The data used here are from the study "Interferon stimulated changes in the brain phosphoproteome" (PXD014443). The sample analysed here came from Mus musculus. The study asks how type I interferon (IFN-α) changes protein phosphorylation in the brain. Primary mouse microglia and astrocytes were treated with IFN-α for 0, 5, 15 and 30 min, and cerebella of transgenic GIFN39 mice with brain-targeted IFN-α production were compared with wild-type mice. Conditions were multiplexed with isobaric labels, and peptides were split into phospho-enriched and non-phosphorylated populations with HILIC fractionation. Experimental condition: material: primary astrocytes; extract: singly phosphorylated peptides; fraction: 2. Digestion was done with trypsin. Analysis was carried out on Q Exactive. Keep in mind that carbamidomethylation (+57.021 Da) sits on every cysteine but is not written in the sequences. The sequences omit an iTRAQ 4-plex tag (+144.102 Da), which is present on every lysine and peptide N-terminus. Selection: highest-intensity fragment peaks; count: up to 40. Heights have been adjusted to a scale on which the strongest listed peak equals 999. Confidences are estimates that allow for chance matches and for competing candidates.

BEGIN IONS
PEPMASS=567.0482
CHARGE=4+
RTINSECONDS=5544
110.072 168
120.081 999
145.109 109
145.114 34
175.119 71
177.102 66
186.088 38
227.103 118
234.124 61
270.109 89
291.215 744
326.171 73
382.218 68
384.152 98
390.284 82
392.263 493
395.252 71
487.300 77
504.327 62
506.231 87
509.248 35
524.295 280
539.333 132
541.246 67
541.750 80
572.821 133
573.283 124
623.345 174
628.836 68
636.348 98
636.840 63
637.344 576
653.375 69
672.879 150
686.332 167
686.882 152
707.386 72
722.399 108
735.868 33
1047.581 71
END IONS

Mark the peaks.
120.081  imm F
145.109  intact tag
186.088  internal-AN
227.103  internal-EP
291.215  y1
326.171  internal-PEV
392.263  y2
395.252  b4-H3PO4++
524.295  b6-H3PO4++
539.333  y3
572.821  b7-H3PO4++
573.283  b6++
636.348  y4-NH3
637.344  b8-H3PO4++
653.375  y4
686.332  b8++
686.882  b9-H3PO4++
707.386  y5-NH3
722.399  b10-H3PO4++
735.868  b9++
1047.581  b6-H3PO4

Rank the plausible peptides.
RKFS[Phospho]EEPEVAANFTK - confident

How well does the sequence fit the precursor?
Using the theoretical m/z of 567.0465, one obtains an error of +3.1 ppm.

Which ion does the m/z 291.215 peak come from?
The ion y1 accounts for m/z 291.215: the last residue (K), charge 1+.

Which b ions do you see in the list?
b6, b8 and b9.